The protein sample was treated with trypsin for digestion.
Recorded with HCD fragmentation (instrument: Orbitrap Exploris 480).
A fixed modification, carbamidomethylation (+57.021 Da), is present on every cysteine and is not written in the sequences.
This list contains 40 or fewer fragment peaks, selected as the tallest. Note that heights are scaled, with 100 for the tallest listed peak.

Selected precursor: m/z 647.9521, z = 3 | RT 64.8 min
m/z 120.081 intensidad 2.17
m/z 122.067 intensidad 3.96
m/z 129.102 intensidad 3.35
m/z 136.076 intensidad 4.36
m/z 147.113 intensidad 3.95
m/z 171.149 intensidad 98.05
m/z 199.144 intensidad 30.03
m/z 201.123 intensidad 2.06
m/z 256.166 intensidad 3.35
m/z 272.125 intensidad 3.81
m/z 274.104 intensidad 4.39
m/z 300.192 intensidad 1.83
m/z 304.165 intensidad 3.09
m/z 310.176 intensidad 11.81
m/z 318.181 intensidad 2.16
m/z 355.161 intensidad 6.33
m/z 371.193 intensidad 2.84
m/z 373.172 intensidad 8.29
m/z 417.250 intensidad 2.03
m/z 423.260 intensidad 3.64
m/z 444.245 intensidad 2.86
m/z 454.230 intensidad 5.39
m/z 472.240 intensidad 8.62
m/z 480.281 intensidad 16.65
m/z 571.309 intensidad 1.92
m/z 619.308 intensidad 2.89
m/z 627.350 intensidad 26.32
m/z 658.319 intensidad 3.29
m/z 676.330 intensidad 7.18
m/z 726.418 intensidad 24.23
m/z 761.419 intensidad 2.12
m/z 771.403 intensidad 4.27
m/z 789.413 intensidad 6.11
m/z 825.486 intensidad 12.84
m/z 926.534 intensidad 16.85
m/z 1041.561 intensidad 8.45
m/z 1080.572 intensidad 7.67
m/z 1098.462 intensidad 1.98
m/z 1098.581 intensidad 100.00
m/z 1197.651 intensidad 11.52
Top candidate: FDEWFGYNGPVNPDER (0.60)
Matched peaks:
m/z 120.081 intensidad 2.17 immonium F
m/z 122.067 intensidad 3.96 n/a
m/z 129.102 intensidad 3.35 n/a
m/z 136.076 intensidad 4.36 immonium Y
m/z 147.113 intensidad 3.95 n/a
m/z 171.149 intensidad 98.05 n/a
m/z 199.144 intensidad 30.03 n/a
m/z 201.123 intensidad 2.06 n/a
m/z 256.166 intensidad 3.35 n/a
m/z 272.125 intensidad 3.81 n/a
m/z 274.104 intensidad 4.39 n/a
m/z 300.192 intensidad 1.83 n/a
m/z 304.165 intensidad 3.09 y2
m/z 310.176 intensidad 11.81 n/a
m/z 318.181 intensidad 2.16 n/a
m/z 355.161 intensidad 6.33 n/a
m/z 371.193 intensidad 2.84 n/a
m/z 373.172 intensidad 8.29 n/a
m/z 417.250 intensidad 2.03 n/a
m/z 423.260 intensidad 3.64 n/a
m/z 444.245 intensidad 2.86 n/a
m/z 454.230 intensidad 5.39 n/a
m/z 472.240 intensidad 8.62 n/a
m/z 480.281 intensidad 16.65 n/a
m/z 571.309 intensidad 1.92 n/a
m/z 619.308 intensidad 2.89 n/a
m/z 627.350 intensidad 26.32 n/a
m/z 658.319 intensidad 3.29 n/a
m/z 676.330 intensidad 7.18 n/a
m/z 726.418 intensidad 24.23 n/a
m/z 761.419 intensidad 2.12 n/a
m/z 771.403 intensidad 4.27 n/a
m/z 789.413 intensidad 6.11 n/a
m/z 825.486 intensidad 12.84 n/a
m/z 926.534 intensidad 16.85 n/a
m/z 1041.561 intensidad 8.45 n/a
m/z 1080.572 intensidad 7.67 n/a
m/z 1098.462 intensidad 1.98 n/a
m/z 1098.581 intensidad 100.00 n/a
m/z 1197.651 intensidad 11.52 n/a